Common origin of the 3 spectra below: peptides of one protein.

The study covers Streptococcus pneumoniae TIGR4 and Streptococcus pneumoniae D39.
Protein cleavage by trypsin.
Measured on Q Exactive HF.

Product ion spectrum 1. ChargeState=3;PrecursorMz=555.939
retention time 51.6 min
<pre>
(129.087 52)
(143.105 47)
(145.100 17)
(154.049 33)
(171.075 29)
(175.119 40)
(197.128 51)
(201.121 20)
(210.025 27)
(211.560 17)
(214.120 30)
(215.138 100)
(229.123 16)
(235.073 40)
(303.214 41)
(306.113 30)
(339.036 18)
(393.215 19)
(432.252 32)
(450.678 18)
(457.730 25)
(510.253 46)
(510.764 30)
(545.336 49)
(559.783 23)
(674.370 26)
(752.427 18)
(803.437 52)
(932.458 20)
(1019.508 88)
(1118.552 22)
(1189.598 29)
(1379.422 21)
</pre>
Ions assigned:
  175.119 y1
  201.121 int. IS
  215.138 a2
  235.073 int. SM(ox)
  303.214 y2
  393.215 y6-H2O++
  432.252 y3
  457.730 y7-H2O++
  510.253 y8++
  545.336 y4
  559.783 y9++
  674.370 y5
  803.437 y6
  932.458 y7
  1019.508 y8
  1118.552 y9
  1189.598 y10
Match: EISM(ox)AVSEEELEKR [firm, 99%]

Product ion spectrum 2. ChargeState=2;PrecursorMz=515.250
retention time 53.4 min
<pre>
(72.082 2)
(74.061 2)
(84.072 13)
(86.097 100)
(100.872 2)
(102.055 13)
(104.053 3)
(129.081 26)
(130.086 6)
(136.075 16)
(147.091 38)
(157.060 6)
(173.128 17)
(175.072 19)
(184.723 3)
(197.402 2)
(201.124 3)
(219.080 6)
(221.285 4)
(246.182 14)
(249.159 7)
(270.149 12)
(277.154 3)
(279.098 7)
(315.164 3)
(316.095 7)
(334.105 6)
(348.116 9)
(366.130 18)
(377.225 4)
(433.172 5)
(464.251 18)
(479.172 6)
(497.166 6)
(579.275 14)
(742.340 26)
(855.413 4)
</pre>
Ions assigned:
  72.082 Imm-V
  86.097 Imm-L/I
  104.053 Imm-M
  130.086 y1-NH3
  136.075 Imm-Y
  157.060 b2-H2O
  173.128 int. SI-CO
  175.072 b2
  201.124 int. SI
  219.080 int. SM
  246.182 y2
  249.159 int. IY-CO
  270.149 b3-H2O
  277.154 int. IY
  279.098 int. YD
  316.095 int. DSM-H2O
  334.105 int. DSM
  348.116 int. YDS-H2O
  366.130 int. YDS
  377.225 y3
  433.172 int. DSMV
  464.251 y4
  497.166 int. YDSM
  579.275 y5
  742.340 y6
  855.413 y7
Match: SSIYDSMVK [firm, 99%]

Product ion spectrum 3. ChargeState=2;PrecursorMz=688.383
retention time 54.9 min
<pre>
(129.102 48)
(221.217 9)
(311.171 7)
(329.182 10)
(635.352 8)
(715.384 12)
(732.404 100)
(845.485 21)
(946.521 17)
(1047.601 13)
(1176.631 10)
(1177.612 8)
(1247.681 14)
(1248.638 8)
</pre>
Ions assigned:
  311.171 b3-H2O
  329.182 b3
  635.352 y5
  715.384 y6-NH3
  732.404 y6
  845.485 y7
  946.521 y8
  1047.601 y9
  1176.631 y10
  1247.681 y11
Match: KAETTLPPLYSR [firm, 99%]

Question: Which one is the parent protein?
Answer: Dihydroxy-acid dehydratase (ilvD, Q04I44, Streptococcus pneumoniae).

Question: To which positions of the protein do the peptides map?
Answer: SSIYDSMVK (10-18), EISMAVSEEELEKR (512-525), KAETTLPPLYSR (526-537).

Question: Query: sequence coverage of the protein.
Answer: Coverage = 35/567 residues = 6%.